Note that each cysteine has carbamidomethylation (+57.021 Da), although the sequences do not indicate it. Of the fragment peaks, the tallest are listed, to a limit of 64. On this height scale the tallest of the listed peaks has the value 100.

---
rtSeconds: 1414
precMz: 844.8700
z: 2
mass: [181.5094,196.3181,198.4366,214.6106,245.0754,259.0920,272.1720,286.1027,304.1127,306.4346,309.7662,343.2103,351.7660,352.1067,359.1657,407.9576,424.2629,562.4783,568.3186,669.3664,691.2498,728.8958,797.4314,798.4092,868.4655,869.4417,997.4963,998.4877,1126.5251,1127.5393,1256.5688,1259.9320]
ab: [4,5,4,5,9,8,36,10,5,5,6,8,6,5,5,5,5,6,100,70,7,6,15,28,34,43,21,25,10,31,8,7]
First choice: STDEEEEAQ[Deamidated]TPQAPR
Estimated confidence: confident
Modifications: deamidation on Q9; Chemical formula: C67H105N19O32; Precursor mass error: +4.8 ppm; Bond coverage: 10 of 14; Protein: REST corepressor 3 (RCOR3, Q9P2K3); Location: 375-389; Residues the ladder does not order: S1-D3, P11-Q12, P14-R15
Peak assignments: 245.0754 int DE; 259.0920 int EE; 272.1720 y2; 286.1027 b3-H2O; 304.1127 b3; 343.2103 y3; 568.3186 y5; 669.3664 y6; 691.2498 b6; 798.4092 y7; 869.4417 y8; 998.4877 y9; 1127.5393 y10; 1256.5688 y11

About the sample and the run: The analysed material came from Homo sapiens. Protease for the digest: trypsin. Fragment ions were generated by HCD.